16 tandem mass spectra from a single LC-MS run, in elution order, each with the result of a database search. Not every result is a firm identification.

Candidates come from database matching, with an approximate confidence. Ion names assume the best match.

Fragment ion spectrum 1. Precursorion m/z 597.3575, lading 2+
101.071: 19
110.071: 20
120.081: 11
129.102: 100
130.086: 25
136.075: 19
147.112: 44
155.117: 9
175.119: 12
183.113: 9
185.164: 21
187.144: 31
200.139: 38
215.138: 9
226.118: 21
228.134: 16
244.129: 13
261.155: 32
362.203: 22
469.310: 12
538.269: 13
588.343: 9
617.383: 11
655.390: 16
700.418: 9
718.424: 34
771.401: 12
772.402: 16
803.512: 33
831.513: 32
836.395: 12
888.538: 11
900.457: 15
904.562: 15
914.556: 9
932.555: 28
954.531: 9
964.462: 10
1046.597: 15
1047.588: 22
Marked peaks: imm(F) 120.08; y_1-H2O 129.10; y_1-NH3 130.09; y_1 147.11; y_2-NH3 244.13; y_2 261.16; y_3 362.20; prec-NH3^2+ 588.34; b_6-H2O 700.42; b_6 718.42; a_7 803.51; b_7 831.51; a_8 904.56; b_8 932.56; b_9 1046.60
Shortlist:
1. RLIFSTITNK picked at isotope +1 (very high, 99%)
Mods: none
Formula: C54H93N15O15
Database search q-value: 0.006
Neutral mass: 1192.700 Da (M+1 peak)

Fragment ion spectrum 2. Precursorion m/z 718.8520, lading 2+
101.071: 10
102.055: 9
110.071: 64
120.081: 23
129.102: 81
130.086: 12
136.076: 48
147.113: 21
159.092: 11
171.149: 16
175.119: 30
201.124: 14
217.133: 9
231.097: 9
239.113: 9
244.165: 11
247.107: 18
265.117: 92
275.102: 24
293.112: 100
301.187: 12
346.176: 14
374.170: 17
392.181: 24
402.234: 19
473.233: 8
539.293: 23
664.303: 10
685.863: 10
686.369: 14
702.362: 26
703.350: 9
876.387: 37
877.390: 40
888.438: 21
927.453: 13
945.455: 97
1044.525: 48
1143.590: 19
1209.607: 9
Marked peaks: a_1 102.06; imm(H) 110.07; y_1-H2O 129.10; y_1-NH3 130.09; imm(Y) 136.08; y_1 147.11; imm(W) 159.09; internal HT 239.11; y_2 244.17; a_2 265.12; b_2-H2O 275.10; b_2 293.11; y_3 301.19; b_3-H2O 374.17; b_3 392.18; y_4 402.23; y_8^2+ 473.23; y_5 539.29; y_6 702.36; y_7 888.44; y_8-H2O 927.45; y_8 945.46; y_9 1044.53; y_10 1143.59
Shortlist:
1. EYVVGWYHTGPK picked at isotope +1 (very high, 99%)
Mods: none
Formula: C69H94N16O18
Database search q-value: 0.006
Neutral mass: 1435.689 Da (M+1 peak)

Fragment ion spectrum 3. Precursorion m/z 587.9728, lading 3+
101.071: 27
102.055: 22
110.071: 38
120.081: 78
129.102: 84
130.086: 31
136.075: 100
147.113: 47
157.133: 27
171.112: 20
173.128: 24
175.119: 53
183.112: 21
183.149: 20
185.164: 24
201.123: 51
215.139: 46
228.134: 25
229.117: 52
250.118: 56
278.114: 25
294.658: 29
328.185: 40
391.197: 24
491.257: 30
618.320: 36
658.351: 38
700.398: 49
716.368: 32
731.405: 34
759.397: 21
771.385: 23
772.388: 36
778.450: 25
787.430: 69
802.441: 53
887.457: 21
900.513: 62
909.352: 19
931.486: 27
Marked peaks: imm(Q) 101.07; imm(H) 110.07; imm(F) 120.08; y_1 175.12; y_6 658.35; y_7 759.40; y_8 887.46
Shortlist:
1. GPHFPQPLQTPSDLAR picked at isotope +1 (moderate, 80%)
Neutral mass: 1760.897 Da (M+1 peak)

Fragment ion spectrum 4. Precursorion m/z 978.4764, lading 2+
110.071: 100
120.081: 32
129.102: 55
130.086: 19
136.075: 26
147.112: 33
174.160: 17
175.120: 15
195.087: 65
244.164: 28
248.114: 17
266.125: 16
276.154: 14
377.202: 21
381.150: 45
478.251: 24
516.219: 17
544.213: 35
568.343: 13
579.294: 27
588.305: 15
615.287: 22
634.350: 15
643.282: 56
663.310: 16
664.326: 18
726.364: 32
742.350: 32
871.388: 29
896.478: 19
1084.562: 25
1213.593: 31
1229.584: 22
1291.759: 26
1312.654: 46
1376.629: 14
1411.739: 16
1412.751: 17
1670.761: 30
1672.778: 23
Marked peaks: imm(H) 110.07; imm(F) 120.08; y_1-H2O 129.10; y_1-NH3 130.09; imm(Y) 136.08; y_1 147.11; b_2 195.09; b_3-H2O 248.11; b_3 266.13; y_2 276.15; y_3 377.20; b_4 381.15; y_4 478.25; a_5 516.22; b_5 544.21; y_5 579.29; b_12^2+ 615.29; b_6 643.28; y_6 726.36; b_7 742.35; b_8 871.39; y_8 896.48; y_10 1084.56; y_11 1213.59; b_12 1229.58; y_12 1312.65; b_13 1376.63; y_13 1411.74; y_13 13C 1412.75; y_15-NH3 1672.78
Shortlist:
1. HGADYVVESTGIFTTTEK picked at isotope +1 (very high, 99%)
Mods: none
Formula: C86H131N21O31
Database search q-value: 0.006
Neutral mass: 1954.938 Da (M+1 peak)

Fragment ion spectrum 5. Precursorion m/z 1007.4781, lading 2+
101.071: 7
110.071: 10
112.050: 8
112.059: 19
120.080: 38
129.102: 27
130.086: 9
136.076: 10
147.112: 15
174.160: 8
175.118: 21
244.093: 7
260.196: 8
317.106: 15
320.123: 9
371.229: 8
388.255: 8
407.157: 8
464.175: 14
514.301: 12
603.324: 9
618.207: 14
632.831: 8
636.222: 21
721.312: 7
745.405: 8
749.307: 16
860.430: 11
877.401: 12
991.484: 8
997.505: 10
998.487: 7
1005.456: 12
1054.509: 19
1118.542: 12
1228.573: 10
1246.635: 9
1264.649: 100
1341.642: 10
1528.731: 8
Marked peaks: imm(Q) 101.07; imm(H) 110.07; imm(F) 120.08; y_1-H2O 129.10; y_1-NH3 130.09; y_1 147.11; internal DQ 244.09; y_2 260.20; internal SGGD 317.11; b_3 320.12; y_3-NH3 371.23; y_3 388.26; b_4 407.16; b_5 464.18; b_7-H2O 618.21; y_11^2+ 632.83; b_7 636.22; a_8 721.31; y_6 745.41; b_8 749.31; y_7 860.43; y_9 1054.51; y_11-H2O 1246.64; y_11 1264.65
Shortlist:
1. GDFSGGDIPLGHDELDQIK picked at isotope +1 (very high, 99%)
Mods: none
Formula: C87H133N23O32
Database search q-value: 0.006
Neutral mass: 2012.942 Da (M+1 peak)

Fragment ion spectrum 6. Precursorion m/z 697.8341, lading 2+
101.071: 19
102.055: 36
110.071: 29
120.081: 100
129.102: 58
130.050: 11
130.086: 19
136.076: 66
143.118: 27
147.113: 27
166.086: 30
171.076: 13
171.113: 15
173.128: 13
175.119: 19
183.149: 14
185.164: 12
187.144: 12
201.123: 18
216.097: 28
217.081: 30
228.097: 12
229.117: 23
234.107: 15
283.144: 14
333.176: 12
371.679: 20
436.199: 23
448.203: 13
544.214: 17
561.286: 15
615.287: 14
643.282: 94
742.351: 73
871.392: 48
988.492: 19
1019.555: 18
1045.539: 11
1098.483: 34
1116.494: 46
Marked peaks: imm(E) 102.06; imm(H) 110.07; imm(F) 120.08; imm(Y) 136.08; internal GI-CO 143.12; y_1 166.09; internal GI 171.11; internal VE-CO 201.12; internal ES 217.08; internal VE 229.12; b_7^2+ 371.68; b_8^2+ 436.20; b_5 544.21; b_12^2+ 615.29; b_6 643.28; b_7 742.35; b_8 871.39; b_11-H2O 1098.48; b_11 1116.49
Shortlist:
1. HGADYVVESTGIF (very high, 99%)
Mods: none
Formula: C63H91N15O21
Neutral mass: 1393.654 Da
Termini: one end was not made by the enzyme

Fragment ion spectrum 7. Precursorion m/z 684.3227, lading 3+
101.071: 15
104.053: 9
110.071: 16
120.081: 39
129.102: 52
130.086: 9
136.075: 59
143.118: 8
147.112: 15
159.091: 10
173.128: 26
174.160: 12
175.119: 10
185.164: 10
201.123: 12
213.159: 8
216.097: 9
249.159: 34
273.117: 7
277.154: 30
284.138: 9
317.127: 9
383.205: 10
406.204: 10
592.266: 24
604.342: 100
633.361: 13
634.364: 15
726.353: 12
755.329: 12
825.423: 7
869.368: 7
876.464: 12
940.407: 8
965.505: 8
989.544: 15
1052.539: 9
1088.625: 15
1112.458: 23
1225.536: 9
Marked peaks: imm(Q) 101.07; imm(Y) 136.08; imm(W) 159.09; y_1 175.12; b_2 216.10; b_3 273.12; internal PWV 383.21; y_4 406.20; y_6 592.27; b_7 726.35; y_7 755.33; b_8 825.42; y_8 869.37; y_9 940.41; y_11 1112.46; y_12 1225.54
Shortlist:
1. SQGAPWVVIGDANYGEGSSR picked at isotope +1 (very high, 99%)
Mods: none
Formula: C88H132N26O31
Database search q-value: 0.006
Neutral mass: 2049.946 Da (M+1 peak)

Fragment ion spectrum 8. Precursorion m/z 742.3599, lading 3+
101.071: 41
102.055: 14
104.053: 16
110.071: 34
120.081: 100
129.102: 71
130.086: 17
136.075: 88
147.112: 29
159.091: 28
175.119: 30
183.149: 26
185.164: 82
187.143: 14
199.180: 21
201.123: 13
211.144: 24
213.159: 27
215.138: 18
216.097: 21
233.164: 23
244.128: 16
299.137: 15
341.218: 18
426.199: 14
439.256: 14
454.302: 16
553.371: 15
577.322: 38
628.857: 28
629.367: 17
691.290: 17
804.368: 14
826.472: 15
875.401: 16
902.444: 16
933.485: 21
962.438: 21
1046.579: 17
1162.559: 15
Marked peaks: imm(Q) 101.07; imm(E) 102.06; imm(M) 104.05; imm(H) 110.07; y_1-H2O 129.10; y_1-NH3 130.09; imm(Y) 136.08; y_1 147.11; a_2 185.16; b_2 213.16; b_3 341.22; y_5 691.29; y_6 804.37; y_7 875.40; y_8 962.44; y_10 1162.56
Shortlist:
1. VIQGDGISYESLSAIM(ox)EHMK picked at isotope +1 (low, 55%)
2. VIQGDGISYESLSAIMEHM(ox)K picked at isotope +1 (very low, 30%)
Neutral mass: 2224.058 Da (M+1 peak)

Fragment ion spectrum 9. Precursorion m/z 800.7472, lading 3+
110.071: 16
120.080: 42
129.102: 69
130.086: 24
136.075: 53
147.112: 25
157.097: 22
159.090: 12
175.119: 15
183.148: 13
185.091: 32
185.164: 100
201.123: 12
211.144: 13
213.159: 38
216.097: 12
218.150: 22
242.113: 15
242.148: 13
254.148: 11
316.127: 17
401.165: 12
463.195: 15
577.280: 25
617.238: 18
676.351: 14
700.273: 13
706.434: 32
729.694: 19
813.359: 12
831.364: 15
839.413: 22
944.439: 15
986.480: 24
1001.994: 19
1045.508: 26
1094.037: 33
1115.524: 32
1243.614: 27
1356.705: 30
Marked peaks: imm(F) 120.08; y_1-H2O 129.10; y_1-NH3 130.09; imm(Y) 136.08; y_1 147.11; internal PS-CO 157.10; internal LP-CO 183.15; internal PS 185.09; a_2 185.16; y_2-NH3 201.12; internal LP 211.14; b_2 213.16; y_2 218.15; internal PSSE 401.17; y_5 577.28; internal PSSETD 617.24; y_6 676.35; y_19^3+ 729.69; y_7 839.41; y_8 986.48; y_17^2+ 1001.99; y_18^2+ 1045.51; y_19^2+ 1094.04; y_9 1115.52; y_10 1243.61; y_11 1356.71
Shortlist:
1. VLPSSETDTIIKEFYVTEEAK picked at isotope +1 (very high, 99%)
Mods: none
Formula: C108H171N23O38
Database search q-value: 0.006
Neutral mass: 2399.220 Da (M+1 peak)

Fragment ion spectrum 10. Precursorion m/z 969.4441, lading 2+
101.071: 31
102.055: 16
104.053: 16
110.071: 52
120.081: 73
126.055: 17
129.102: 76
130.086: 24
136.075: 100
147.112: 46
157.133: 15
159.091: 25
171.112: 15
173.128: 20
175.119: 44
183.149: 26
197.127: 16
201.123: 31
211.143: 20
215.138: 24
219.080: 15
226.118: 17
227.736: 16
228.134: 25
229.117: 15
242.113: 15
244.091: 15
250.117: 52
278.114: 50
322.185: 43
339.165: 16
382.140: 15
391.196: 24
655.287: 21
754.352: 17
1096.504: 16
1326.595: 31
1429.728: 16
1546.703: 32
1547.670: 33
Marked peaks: imm(Q) 101.07; imm(E) 102.06; imm(M) 104.05; imm(F) 120.08; imm(Y) 136.08; internal IG 171.11; y_1 175.12; internal SM 219.08; internal QV 228.13; internal DQ 244.09; a_2 250.12; b_2 278.11; y_2 322.19; b_3 391.20; y_5 655.29; y_6 754.35; y_9 1096.50; y_11 1326.60; y_13 1546.70
Shortlist:
1. NYIGYTEDQVVSMDFR picked at isotope +1 (very high, 99%)
Mods: none
Formula: C85H125N21O29S
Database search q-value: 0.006
Neutral mass: 1936.874 Da (M+1 peak)

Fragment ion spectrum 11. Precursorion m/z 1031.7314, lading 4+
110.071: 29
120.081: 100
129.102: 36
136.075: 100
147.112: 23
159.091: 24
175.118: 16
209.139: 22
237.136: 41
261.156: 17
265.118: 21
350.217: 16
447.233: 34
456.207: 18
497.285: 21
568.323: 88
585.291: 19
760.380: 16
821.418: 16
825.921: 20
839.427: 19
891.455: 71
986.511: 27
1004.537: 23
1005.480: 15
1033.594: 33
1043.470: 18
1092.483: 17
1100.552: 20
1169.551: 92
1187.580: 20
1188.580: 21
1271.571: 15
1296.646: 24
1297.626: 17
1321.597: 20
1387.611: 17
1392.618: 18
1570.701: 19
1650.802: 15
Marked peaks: imm(H) 110.07; imm(F) 120.08; y_1-H2O 129.10; imm(Y) 136.08; y_1 147.11; imm(W) 159.09; a_2 209.14; b_2 237.14; y_2 261.16; b_3 350.22; y_3 447.23; internal PGVSD 456.21; b_4 497.29; b_5 568.32; b_11-H2O^2+ 585.29; b_8-H2O 821.42; b_8 839.43; b_9 986.51; y_8 1005.48; y_9 1092.48; b_10 1100.55; y_21^2+ 1169.55; b_11 1187.58; b_11 13C 1188.58; y_23^2+ 1271.57; y_11 1321.60; y_12 1392.62
Shortlist:
1. HVLFAPSSFNSYGSSGFPGVSDTIFEATQSGKEEDWNK picked at isotope +1 (high, 90%)
Mods: none
Formula: C185H264N46O62
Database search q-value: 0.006
Neutral mass: 4122.896 Da (M+1 peak)

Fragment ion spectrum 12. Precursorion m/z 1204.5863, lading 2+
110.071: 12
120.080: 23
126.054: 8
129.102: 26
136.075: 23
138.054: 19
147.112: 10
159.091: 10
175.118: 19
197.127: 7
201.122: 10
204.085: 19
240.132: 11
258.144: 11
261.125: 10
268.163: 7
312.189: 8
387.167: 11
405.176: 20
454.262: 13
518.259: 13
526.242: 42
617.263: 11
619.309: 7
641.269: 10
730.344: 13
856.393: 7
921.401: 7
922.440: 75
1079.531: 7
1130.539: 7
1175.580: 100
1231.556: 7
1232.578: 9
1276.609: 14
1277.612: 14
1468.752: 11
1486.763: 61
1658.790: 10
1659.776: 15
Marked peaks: imm(Y) 136.08; y_1 175.12; internal VP 197.13; internal SL 201.12; b_3-H2O 240.13; b_3 258.14; internal LM(ox) 261.13; internal VPA 268.16; internal PLT 312.19; b_4-H2O 387.17; b_4 405.18; b_5-CH4SO 454.26; b_5 518.26; y_4 526.24; b_6 619.31; y_5 641.27; b_7-H2O 730.34; y_8 922.44; b_11 1130.54; y_11 1175.58; y_14-H2O 1468.75; y_14 1486.76
Shortlist:
1. GSLM(ox)ITEGDPLTPGVPAIDGMYR picked at isotope +2 (very high, 99%)
Mods: oxidation on M4
Formula: C104H168N26O35S2
Neutral mass: 2407.158 Da (M+2 peak)

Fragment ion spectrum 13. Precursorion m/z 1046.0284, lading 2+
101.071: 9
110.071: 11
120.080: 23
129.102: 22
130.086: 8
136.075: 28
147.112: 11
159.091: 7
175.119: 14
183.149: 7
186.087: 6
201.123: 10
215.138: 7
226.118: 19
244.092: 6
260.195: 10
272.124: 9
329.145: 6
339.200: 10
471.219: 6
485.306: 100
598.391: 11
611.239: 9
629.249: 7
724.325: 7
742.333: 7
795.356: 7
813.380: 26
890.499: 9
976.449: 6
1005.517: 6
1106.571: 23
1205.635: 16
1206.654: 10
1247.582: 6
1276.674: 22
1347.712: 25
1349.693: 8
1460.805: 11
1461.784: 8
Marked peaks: imm(Q) 101.07; y_1-H2O 129.10; y_1-NH3 130.09; imm(Y) 136.08; y_1 147.11; internal GQ 186.09; internal VT 201.12; internal PQ 226.12; y_2 260.20; b_3 272.12; b_4 329.15; internal IPQ 339.20; y_4 485.31; y_5 598.39; b_7-H2O 611.24; b_7 629.25; b_8-H2O 724.33; b_8 742.33; b_9-H2O 795.36; b_9 813.38; y_7 890.50; y_8 1005.52; y_9 1106.57; y_10 1205.64; y_11 1276.67; y_12 1347.71; y_13 1460.81
Shortlist:
1. DGVGDGQLAAVTDYEIPQIK picked at isotope +2 (very high, 99%)
Mods: none
Formula: C91H145N23O33
Neutral mass: 2090.042 Da (M+2 peak)

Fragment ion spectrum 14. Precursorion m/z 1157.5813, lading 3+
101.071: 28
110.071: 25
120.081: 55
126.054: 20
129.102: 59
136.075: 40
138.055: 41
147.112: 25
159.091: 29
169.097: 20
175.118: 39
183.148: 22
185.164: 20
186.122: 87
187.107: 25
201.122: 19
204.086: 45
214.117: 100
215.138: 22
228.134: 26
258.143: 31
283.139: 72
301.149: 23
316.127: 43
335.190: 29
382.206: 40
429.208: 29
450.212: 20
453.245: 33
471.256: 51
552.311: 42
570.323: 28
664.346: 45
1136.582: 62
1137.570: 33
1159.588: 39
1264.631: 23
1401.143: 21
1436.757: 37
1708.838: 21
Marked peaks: imm(Q) 101.07; imm(F) 120.08; y_1-H2O 129.10; imm(Y) 136.08; y_1 147.11; y_3-H2O^2+ 159.09; internal VS-H2O 169.10; a_2 186.12; internal VS 187.11; b_2 214.12; internal TL 215.14; internal VQ 228.13; internal SVA 258.14; b_3-H2O 283.14; b_3 301.15; y_3 335.19; b_4-H2O 382.21; y_4 450.21; b_5-H2O 453.25; b_5 471.26; b_6-H2O 552.31; b_6 570.32; y_6 664.35; y_25^2+ 1401.14
Shortlist:
1. NVSVAVVGGGQDLVM(ox)YEDDKVQPFLETLDSTK picked at isotope +1 (high, 90%)
Mods: oxidation on M15
Formula: C151H241N37O54S
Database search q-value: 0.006
Neutral mass: 3469.722 Da (M+1 peak)

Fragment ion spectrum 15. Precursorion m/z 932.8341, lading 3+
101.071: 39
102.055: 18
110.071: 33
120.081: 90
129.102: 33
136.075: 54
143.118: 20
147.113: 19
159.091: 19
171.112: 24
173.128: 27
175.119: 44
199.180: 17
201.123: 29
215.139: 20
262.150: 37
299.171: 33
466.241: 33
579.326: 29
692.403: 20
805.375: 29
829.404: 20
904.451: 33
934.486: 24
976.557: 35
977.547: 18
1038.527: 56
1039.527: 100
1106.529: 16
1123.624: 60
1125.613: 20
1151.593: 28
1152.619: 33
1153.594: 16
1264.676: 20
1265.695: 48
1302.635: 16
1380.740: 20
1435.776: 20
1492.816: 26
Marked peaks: imm(F) 120.08; imm(Y) 136.08; y_1 175.12; internal GAGI 299.17; y_4 466.24; y_5 579.33; y_6 692.40; y_9 976.56; y_10 1123.62; b_17 1302.64; y_13 1380.74
Shortlist:
1. FVGAGAASIGAAGSGAGIGTVFGNLIIGYAR picked at isotope +1 (high, 90%)
Mods: none
Formula: C126H199N35O37
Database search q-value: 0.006
Neutral mass: 2795.480 Da (M+1 peak)

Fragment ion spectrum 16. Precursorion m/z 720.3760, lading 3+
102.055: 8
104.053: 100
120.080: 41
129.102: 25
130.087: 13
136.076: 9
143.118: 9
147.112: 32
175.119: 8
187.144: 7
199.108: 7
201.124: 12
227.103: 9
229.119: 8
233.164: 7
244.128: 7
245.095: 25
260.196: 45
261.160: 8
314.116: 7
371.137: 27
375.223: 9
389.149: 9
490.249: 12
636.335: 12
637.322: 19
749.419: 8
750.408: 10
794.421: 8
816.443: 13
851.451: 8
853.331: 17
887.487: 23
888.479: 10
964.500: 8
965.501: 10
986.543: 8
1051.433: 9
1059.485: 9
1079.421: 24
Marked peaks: imm(E) 102.06; y_1-H2O 129.10; y_1-NH3 130.09; y_1 147.11; internal SVG 244.13; y_2 260.20; y_7 816.44; y_8 887.49; y_9 986.54; b_10 1059.49
Shortlist:
1. VSVGLEETEDLVADLEQALK picked at isotope +1 (high, 90%)
Mods: none
Formula: C93H156N22O36
Neutral mass: 2158.106 Da (M+1 peak)

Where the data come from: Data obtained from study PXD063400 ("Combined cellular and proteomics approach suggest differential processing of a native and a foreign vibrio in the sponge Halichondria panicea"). Sampled organism(s): Halichondria panicea. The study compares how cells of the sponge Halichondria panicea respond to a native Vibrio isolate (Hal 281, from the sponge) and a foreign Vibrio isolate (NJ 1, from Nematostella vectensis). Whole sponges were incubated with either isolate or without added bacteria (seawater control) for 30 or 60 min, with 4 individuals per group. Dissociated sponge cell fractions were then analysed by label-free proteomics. The protease here was trypsin. Recorded with HCD fragmentation (instrument: Q Exactive Plus).